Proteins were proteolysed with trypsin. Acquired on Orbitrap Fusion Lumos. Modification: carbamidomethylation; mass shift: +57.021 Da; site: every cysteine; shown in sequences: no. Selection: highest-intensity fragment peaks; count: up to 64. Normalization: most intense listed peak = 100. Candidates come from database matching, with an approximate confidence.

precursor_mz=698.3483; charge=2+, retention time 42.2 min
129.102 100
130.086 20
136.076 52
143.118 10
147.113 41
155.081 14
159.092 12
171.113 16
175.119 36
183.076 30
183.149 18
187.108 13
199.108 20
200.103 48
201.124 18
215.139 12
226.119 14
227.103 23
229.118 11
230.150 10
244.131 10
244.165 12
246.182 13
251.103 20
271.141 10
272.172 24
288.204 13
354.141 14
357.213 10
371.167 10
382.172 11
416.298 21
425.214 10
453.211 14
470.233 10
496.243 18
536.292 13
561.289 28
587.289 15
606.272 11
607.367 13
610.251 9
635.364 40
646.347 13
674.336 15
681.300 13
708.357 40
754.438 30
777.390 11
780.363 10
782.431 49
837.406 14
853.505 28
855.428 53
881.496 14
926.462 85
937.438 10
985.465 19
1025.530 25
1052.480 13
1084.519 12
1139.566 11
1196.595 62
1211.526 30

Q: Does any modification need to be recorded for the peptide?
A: No modifications to list.

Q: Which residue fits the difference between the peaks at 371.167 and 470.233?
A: The match is valine (V): gap 99.066, residue mass 99.068.

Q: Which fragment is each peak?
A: {"129.102": "y1-H2O", "130.086": "y1-NH3", "147.113": "y1", "183.076": "b2-NH3", "200.103": "b2", "246.182": "y2", "271.141": "internal GNV", "354.141": "b4-NH3", "357.213": "y3-H2O", "371.167": "b4", "453.211": "b5-NH3", "470.233": "b5", "561.289": "y5", "708.357": "y6", "837.406": "y7-H2O", "855.428": "y7", "926.462": "y8", "1025.530": "y9", "1139.566": "y10", "1196.595": "y11"}

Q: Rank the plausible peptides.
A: AQGNVAFFGEEVK, 0.99

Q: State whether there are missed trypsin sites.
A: None.

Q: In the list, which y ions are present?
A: y1, y2, y5, y6, y7, y8, y9, y10 and y11.

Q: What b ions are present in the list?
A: b2, b4 and b5.